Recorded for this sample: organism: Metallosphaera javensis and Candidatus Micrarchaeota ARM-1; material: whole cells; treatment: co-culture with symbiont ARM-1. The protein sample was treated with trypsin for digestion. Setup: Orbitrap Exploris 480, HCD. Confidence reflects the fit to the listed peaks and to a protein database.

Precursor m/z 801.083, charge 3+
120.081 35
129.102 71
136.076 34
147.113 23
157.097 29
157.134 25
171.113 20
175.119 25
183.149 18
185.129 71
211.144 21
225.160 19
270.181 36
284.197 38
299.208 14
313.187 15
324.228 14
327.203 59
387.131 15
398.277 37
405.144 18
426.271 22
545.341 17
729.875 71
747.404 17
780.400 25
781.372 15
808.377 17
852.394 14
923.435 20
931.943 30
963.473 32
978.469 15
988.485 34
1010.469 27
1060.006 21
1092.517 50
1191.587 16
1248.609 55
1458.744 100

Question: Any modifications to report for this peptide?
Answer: Nope.

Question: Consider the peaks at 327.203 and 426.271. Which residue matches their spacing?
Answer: Peak-to-peak difference 99.068; matches valine (V), residue mass 99.068.

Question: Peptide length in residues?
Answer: Residues: 23.

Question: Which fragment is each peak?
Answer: 129.102 a2 | 157.097 b2 | 171.113 int LG | 175.119 y1 | 183.149 int PL-28 | 211.144 int PL | 270.181 b3 | 299.208 a4 | 327.203 b4 | 398.277 a5 | 405.144 int DGMT | 426.271 b5 | 545.341 y4 | 729.875 y13^2+ | 747.404 y6 | 780.400 y14^2+ | 923.435 y17-17^2+ | 931.943 y17^2+ | 963.473 y8 | 988.485 y18^2+ | 1092.517 y9 | 1191.587 y10 | 1248.609 y11 | 1458.744 y13

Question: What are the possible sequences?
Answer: GVLGVIDGMTPLGVESESDIKER
Assignment confidence: near certain, 99%
Other contenders: none in contention

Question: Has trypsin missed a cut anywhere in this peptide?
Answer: It contains 1, located after K21.

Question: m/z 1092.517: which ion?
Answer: Assignment for m/z 1092.517: y9, i.e. the last 9 residues (ESESDIKER), charge 1+.

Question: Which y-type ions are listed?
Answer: y1, y4, y6, y8, y9, y10, y11, y13, y14, y17 and y18.

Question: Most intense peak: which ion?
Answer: The peak at m/z 1458.744 is y13: the last 13 residues (PLGVESESDIKER), charge 1+.